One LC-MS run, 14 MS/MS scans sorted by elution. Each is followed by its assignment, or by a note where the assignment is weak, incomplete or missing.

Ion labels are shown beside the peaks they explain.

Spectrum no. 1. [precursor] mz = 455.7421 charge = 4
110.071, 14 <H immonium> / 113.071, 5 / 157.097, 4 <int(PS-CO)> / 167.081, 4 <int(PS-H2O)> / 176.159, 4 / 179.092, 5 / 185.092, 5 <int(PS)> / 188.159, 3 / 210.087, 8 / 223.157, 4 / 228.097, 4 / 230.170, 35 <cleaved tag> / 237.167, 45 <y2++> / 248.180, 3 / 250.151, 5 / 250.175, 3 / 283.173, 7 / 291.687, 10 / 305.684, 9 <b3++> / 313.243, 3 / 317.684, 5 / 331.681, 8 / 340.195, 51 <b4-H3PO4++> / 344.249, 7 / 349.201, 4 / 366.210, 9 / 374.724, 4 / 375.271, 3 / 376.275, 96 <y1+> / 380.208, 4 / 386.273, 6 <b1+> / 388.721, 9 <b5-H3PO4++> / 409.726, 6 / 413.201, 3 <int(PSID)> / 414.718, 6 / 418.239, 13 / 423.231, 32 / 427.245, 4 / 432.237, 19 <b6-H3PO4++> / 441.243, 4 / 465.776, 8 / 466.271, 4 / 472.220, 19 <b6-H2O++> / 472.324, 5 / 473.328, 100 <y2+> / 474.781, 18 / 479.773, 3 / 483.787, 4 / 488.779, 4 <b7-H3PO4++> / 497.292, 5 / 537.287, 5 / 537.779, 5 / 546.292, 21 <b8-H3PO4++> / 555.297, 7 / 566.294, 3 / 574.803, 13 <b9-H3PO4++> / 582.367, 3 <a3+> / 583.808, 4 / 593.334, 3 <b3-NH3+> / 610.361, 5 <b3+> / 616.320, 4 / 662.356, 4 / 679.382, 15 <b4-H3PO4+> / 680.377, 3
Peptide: [TMT6plex]-RSHS[Phospho]PSIDGTPK[TMT6plex]
How sure: 0.98
Calculated monoisotopic mass: 1818.9395 Da; Bond coverage: 4 of 11; From protein: Poly(A) polymerase gamma (PAPOLG, Q9BWT3)

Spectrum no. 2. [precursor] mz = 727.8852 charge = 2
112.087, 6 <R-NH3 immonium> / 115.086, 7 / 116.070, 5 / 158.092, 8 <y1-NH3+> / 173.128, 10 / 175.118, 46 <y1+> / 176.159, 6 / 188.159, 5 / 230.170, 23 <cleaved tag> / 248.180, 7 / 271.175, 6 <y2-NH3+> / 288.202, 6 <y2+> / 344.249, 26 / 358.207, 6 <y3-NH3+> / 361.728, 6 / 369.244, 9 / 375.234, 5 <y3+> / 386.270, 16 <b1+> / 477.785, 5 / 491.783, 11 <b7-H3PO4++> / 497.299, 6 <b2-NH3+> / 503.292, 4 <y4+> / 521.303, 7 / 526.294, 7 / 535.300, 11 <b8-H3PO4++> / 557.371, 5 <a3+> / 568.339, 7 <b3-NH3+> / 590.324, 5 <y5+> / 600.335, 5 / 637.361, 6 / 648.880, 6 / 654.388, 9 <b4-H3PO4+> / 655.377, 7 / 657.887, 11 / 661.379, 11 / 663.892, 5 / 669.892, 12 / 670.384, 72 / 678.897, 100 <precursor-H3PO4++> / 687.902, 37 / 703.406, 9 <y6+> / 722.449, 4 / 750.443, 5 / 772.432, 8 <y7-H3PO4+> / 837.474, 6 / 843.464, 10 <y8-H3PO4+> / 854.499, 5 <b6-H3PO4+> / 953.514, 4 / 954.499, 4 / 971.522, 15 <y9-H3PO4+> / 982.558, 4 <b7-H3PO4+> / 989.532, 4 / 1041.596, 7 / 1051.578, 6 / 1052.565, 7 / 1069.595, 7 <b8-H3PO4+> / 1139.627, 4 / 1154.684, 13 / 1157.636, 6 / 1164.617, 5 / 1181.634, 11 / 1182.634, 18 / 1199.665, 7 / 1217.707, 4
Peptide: [TMT6plex]-RQAS[Phospho]LSQSIR
How sure: 0.98
Calculated monoisotopic mass: 1453.7605 Da; Bond coverage: 7 of 9; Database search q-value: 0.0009; From protein: Inactive rhomboid protein 2 (RHBDF2, Q6PJF5)

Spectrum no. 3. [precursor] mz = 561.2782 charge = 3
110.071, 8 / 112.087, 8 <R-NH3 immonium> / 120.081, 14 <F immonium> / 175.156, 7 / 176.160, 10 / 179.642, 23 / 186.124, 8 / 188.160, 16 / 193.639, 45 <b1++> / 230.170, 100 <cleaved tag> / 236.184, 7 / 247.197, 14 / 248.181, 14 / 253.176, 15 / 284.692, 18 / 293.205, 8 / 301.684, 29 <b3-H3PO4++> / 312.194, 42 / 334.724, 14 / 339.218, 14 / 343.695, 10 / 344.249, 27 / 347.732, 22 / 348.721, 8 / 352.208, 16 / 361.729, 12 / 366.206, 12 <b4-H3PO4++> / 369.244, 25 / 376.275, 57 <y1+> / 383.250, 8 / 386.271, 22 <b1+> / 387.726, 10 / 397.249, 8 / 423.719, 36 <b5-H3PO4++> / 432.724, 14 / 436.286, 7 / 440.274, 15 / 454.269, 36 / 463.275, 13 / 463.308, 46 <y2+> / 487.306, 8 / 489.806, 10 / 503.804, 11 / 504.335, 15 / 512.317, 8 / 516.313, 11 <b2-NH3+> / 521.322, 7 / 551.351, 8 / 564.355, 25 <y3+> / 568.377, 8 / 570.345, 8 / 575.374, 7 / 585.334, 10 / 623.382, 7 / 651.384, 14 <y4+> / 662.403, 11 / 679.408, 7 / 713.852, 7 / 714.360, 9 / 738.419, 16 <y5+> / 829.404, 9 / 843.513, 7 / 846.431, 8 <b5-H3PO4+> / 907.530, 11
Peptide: [TMT6plex]-RFS[Phospho]EDSSTSK[TMT6plex]
How sure: 0.99
Calculated monoisotopic mass: 1680.8126 Da; Bond coverage: 6 of 9; From protein: Protein NPAT (NPAT, Q14207)

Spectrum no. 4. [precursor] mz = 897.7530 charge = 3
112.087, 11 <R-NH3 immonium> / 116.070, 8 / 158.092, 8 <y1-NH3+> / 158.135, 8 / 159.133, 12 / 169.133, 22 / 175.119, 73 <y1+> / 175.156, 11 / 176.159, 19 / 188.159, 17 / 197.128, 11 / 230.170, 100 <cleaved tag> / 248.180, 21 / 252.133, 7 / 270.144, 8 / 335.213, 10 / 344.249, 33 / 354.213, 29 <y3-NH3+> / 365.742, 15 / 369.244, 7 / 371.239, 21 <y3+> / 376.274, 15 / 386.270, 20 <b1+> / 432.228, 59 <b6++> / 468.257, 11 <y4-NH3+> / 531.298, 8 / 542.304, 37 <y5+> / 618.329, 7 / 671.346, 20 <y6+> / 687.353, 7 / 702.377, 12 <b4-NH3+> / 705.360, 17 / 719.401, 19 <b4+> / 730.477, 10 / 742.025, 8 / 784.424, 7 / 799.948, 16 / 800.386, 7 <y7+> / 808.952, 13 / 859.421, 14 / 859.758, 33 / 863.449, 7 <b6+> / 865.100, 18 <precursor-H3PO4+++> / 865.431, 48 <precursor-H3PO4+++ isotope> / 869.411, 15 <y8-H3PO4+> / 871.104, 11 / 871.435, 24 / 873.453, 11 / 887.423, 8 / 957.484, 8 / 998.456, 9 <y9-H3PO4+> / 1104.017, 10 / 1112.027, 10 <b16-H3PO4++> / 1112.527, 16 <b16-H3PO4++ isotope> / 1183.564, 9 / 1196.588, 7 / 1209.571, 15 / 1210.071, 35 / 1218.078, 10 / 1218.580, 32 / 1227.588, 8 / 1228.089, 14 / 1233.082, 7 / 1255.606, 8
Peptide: [TMT6plex]-RGFEGSC[Carbamidomethyl]SQK[TMT6plex]ES[Phospho]EEGNPVR
How sure: 0.50
Competing matches: [TMT6plex]-RGFEGSC[Carbamidomethyl]S[Phospho]QK[TMT6plex]ESEEGNPVR [0.35]
The doubt is over which residue is modified.
From protein: 17S U2 SnRNP complex component HTATSF1 (HTATSF1, O43719)

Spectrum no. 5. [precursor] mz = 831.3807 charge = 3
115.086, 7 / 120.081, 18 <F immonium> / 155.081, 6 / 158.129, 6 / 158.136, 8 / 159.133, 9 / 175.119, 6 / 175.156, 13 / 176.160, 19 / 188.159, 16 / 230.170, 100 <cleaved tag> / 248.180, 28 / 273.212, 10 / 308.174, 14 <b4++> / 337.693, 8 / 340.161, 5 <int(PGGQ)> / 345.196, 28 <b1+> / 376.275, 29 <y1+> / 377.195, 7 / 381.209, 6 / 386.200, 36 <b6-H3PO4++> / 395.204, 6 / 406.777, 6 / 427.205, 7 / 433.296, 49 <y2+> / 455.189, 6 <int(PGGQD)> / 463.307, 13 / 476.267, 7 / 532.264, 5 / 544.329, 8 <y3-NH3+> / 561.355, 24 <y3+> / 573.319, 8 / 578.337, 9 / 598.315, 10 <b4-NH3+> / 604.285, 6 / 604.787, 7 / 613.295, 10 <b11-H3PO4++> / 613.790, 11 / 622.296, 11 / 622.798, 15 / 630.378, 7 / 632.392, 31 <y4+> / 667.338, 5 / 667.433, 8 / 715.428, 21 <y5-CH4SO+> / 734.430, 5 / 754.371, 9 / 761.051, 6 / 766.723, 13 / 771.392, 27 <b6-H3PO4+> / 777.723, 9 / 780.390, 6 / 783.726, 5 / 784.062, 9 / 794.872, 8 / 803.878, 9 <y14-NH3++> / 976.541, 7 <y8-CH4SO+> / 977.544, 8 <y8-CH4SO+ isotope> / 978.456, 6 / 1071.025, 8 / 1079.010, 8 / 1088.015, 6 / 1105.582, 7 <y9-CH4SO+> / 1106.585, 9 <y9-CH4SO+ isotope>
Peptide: [TMT6plex]-DGGRSS[Phospho]PGGQDEGGFM[Oxidation]AQGK[TMT6plex]
How sure: 0.80
Competing matches: [TMT6plex]-DGGRS[Phospho]SPGGQDEGGFM[Oxidation]AQGK[TMT6plex] [0.10]
The doubt is over which residue is modified.
From protein: Paxillin (PXN, P49023)

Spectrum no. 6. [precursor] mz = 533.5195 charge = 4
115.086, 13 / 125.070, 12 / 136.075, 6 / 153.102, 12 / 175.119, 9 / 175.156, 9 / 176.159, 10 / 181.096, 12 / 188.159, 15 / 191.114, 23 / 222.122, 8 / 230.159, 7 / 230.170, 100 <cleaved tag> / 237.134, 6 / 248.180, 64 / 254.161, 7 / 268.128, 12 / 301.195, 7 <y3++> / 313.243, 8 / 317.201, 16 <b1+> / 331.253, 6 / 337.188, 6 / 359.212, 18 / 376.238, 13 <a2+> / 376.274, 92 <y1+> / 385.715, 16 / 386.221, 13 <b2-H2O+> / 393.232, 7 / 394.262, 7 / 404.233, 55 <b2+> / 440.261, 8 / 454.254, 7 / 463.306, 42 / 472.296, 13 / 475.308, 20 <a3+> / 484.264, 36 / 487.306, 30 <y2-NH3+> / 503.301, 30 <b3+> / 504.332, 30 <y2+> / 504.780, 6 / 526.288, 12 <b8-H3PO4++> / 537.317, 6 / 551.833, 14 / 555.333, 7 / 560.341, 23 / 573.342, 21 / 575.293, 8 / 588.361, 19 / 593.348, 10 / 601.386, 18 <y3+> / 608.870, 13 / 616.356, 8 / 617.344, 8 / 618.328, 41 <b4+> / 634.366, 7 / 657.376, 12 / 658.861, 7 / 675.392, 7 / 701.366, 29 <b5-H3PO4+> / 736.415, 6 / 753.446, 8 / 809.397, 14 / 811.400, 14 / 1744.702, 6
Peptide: [TMT6plex]-SSVDT[Phospho]PPRLST[Phospho]PQK[TMT6plex]
How sure: 0.70
Competing matches: [TMT6plex]-SSVDT[Phospho]PPRLS[Phospho]TPQK[TMT6plex] [0.25]
The doubt is over which residue is modified.
From protein: Male-specific lethal 1 homolog (MSL1, Q68DK7)

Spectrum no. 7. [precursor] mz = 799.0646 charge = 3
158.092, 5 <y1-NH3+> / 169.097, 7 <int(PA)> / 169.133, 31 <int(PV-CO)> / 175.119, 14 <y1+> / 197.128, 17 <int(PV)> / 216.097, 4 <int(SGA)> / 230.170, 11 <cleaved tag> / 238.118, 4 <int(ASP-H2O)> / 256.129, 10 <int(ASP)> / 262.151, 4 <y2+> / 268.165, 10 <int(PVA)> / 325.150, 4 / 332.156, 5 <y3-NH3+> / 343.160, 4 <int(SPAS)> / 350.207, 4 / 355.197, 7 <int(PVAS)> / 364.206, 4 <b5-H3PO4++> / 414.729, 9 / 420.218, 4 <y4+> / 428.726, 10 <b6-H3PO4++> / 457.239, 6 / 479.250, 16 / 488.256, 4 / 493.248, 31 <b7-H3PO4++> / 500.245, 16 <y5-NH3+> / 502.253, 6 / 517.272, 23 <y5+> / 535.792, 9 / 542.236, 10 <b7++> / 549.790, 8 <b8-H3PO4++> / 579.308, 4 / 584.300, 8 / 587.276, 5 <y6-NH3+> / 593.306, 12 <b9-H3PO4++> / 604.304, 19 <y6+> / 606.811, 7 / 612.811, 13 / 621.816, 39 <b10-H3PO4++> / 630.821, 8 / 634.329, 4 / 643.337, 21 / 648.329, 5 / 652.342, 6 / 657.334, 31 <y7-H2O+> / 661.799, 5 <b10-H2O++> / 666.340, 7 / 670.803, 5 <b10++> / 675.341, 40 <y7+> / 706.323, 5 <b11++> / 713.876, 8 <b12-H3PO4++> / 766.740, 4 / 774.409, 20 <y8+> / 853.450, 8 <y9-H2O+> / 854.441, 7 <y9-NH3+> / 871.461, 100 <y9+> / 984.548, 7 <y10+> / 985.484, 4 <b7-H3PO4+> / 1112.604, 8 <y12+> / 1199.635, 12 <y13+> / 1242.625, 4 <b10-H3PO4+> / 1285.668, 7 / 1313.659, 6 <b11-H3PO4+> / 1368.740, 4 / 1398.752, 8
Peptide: [TMT6plex]-S[Phospho]SRGQEEISGALPVASPASSR
How sure: 0.65
Competing matches: [TMT6plex]-SS[Phospho]RGQEEISGALPVASPASSR [0.30]
The doubt is over which residue is modified.
From protein: Methionine synthase reductase (MTRR, Q9UBK8)

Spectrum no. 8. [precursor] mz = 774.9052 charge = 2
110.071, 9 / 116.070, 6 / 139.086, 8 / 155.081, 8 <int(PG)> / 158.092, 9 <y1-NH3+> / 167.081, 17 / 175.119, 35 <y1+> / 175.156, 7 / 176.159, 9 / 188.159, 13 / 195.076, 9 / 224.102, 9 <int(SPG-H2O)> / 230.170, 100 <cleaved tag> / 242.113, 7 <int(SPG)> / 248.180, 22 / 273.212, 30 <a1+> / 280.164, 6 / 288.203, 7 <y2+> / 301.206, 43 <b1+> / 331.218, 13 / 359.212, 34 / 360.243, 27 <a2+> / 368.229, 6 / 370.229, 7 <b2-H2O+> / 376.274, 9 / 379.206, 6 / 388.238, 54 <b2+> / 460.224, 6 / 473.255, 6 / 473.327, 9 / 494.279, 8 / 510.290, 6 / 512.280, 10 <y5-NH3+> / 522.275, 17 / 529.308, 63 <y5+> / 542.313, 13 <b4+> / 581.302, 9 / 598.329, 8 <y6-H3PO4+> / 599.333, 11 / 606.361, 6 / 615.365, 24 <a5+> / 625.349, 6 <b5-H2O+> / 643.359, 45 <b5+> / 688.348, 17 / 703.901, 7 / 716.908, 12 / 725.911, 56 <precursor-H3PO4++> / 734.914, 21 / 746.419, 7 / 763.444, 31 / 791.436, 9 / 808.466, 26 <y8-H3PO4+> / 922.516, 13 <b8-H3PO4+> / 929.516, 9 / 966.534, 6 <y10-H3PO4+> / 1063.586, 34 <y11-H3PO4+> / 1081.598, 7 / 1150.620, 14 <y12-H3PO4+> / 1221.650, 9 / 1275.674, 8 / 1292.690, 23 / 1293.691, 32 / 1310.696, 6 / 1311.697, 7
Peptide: [TMT6plex]-ASPGTPLS[Phospho]PGSLR
How sure: 0.99
Calculated monoisotopic mass: 1547.7912 Da; Bond coverage: 7 of 12; From protein: Solute carrier organic anion transporter family member 4A1 (SLCO4A1, Q96BD0)

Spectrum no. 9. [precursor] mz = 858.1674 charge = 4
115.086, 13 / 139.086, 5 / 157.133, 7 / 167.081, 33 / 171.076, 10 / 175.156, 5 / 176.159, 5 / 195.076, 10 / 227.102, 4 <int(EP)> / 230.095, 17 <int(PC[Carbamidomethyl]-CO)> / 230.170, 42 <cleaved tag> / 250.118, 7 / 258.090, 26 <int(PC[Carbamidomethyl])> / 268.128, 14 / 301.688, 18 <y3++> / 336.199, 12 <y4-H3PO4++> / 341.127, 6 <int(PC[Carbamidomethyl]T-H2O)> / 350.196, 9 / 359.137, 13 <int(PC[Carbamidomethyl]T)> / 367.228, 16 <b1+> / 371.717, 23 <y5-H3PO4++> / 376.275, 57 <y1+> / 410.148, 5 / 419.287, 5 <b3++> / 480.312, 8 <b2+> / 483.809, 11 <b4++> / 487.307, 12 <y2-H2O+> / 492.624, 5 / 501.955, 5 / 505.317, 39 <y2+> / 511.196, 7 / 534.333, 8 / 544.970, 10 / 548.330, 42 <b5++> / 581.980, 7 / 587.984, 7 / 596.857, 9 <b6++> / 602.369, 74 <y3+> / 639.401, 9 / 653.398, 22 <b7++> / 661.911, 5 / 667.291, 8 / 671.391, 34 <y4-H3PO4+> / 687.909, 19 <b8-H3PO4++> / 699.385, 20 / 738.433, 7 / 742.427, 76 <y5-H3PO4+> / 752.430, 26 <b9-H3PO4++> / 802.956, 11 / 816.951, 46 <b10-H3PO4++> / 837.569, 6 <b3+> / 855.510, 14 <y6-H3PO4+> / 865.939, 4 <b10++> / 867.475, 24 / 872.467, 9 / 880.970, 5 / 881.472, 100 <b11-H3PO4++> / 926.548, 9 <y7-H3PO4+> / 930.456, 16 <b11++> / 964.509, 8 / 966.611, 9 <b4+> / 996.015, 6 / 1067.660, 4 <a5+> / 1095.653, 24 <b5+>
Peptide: [TMT6plex]-HIK[TMT6plex]EEPLS[Phospho]EEEPC[Carbamidomethyl]TSTAIAS[Phospho]PEK[TMT6plex]
How sure: 0.99
Calculated monoisotopic mass: 3428.6432 Da; Bond coverage: 12 of 22; From protein: Nucleolar protein 58 (NOP58, Q9Y2X3)

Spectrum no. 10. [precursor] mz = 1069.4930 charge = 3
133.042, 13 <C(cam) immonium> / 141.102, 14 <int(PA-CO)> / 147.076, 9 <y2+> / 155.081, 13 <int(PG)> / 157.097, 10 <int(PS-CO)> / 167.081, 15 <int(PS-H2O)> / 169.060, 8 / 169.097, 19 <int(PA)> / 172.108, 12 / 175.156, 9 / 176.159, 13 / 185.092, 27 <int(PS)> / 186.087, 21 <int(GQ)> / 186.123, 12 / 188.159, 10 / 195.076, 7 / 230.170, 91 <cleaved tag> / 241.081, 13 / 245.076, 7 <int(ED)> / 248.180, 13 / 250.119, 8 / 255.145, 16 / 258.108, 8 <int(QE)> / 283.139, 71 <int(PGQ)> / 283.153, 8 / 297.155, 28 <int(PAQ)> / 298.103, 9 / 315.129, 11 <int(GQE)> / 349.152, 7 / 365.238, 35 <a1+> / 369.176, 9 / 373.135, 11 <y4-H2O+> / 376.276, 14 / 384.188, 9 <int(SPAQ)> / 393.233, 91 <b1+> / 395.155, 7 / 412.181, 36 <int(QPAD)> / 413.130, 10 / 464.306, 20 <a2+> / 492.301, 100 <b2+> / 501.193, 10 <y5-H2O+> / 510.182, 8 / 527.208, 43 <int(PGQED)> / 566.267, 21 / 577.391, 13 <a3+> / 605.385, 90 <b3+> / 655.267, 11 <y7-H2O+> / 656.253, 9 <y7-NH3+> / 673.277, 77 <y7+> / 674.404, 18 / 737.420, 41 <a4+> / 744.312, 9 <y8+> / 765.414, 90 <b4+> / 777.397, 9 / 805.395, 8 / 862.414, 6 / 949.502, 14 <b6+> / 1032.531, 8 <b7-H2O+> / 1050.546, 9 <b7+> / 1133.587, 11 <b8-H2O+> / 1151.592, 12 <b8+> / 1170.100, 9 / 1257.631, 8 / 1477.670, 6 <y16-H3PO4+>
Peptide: [TMT6plex]-YVLC[Carbamidomethyl]PSTTPSPAQPADRGS[Phospho]PAAPGQEDGA
How sure: 0.60
Competing matches: [TMT6plex]-YVLC[Carbamidomethyl]PSTTPS[Phospho]PAQPADRGSPAAPGQEDGA [0.25]
The doubt is over which residue is modified.
From protein: Tyrosine-protein kinase receptor UFO (AXL, P30530)

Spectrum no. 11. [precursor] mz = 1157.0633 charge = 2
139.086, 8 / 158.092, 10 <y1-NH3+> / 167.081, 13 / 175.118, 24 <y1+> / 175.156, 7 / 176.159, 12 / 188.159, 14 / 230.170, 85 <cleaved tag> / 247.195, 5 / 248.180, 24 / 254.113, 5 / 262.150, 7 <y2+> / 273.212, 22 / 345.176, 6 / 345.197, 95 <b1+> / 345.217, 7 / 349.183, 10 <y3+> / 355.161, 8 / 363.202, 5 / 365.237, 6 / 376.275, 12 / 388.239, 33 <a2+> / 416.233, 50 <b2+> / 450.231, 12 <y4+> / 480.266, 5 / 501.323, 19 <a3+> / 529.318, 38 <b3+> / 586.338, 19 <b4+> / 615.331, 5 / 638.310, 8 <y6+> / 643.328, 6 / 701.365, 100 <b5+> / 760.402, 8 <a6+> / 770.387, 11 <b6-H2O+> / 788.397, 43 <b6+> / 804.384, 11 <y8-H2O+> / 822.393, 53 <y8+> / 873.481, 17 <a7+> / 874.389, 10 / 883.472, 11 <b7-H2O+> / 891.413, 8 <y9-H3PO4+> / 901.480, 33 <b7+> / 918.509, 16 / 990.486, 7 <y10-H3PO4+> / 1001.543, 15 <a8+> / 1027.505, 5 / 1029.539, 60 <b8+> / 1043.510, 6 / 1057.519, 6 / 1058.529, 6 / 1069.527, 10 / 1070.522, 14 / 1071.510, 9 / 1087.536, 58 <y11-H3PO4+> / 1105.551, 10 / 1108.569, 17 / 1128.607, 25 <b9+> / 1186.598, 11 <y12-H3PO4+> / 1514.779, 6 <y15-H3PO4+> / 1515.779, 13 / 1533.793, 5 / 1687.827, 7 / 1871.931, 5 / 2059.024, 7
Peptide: [TMT6plex]-DALGDSLQVPVS[Phospho]PSSTTSSR
How sure: 0.98
Calculated monoisotopic mass: 2312.1100 Da; Bond coverage: 15 of 19; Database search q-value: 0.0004; From protein: PALM2-AKAP2 fusion protein (PALM2AKAP2, Q9Y2D5)

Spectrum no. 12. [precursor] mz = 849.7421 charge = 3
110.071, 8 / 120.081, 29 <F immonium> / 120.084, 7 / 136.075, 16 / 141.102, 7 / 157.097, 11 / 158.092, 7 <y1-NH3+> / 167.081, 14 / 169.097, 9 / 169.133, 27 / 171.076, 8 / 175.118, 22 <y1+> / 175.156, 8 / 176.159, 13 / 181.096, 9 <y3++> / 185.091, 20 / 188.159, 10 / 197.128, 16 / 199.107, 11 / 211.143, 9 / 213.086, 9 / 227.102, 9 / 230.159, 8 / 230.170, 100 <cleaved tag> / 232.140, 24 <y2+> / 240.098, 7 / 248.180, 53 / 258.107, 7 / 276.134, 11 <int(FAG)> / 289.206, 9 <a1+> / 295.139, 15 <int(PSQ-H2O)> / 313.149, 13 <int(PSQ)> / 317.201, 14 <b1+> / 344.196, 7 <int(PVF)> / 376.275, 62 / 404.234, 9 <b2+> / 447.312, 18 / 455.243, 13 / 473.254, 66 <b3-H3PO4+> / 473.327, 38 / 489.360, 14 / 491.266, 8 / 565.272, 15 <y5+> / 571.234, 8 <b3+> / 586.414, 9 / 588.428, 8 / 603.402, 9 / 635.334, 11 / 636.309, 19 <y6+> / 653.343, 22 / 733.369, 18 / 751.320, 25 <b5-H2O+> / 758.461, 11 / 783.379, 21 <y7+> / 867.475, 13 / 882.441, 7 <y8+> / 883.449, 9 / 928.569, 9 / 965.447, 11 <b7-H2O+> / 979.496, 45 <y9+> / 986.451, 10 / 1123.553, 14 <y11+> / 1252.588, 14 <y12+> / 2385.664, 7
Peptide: [TMT6plex]-SSS[Phospho]PTLTPSQEGSPVFAGFEGR
How sure: 0.85
Calculated monoisotopic mass: 2546.1893 Da; Bond coverage: 13 of 21; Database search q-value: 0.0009; From protein: MSL complex subunit 3B (MSL3B, P0C860)

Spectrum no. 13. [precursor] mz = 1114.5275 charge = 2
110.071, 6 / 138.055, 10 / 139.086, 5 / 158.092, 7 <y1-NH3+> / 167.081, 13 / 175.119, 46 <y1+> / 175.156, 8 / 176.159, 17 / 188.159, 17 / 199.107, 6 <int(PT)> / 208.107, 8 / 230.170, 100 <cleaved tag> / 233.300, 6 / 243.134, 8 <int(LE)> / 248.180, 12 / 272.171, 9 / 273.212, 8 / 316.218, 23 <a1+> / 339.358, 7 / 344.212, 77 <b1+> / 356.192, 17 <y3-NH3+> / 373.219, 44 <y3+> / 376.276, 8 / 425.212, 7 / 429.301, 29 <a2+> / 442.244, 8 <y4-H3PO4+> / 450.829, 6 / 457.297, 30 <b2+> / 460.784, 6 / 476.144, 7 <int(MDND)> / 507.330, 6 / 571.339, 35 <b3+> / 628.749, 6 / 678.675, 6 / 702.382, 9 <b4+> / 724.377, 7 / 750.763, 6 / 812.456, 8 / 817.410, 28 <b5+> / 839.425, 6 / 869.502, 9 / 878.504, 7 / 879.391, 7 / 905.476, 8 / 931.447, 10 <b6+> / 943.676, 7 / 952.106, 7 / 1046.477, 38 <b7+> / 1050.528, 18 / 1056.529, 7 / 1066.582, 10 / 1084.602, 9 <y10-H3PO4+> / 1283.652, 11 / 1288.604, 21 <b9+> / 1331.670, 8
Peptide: [TMT6plex]-NINMDNDLEVLTSS[Phospho]PTR
How sure: 0.90
Calculated monoisotopic mass: 2227.0395 Da; Bond coverage: 10 of 16; From protein: Ubiquitin carboxyl-terminal hydrolase 16 (USP16, Q9Y5T5)

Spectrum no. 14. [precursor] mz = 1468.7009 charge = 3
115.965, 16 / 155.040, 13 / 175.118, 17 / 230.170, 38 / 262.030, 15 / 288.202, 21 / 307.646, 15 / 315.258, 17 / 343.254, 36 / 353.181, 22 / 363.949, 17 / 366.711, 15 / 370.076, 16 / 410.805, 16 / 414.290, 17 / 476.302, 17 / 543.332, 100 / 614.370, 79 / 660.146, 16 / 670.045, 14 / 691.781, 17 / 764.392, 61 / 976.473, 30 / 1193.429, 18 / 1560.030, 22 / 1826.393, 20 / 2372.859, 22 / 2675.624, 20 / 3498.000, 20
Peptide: no peptide assigned

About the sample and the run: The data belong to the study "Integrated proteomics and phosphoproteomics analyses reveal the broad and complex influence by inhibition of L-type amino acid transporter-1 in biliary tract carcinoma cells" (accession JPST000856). Sample species: Homo sapiens. Sample conditions: strain: KKU-213; material: biliary tract cancer cells; extract: IMAC phosphopeptide enrichment. Protein cleavage by trypsin. Mass spectrometer used: Q Exactive.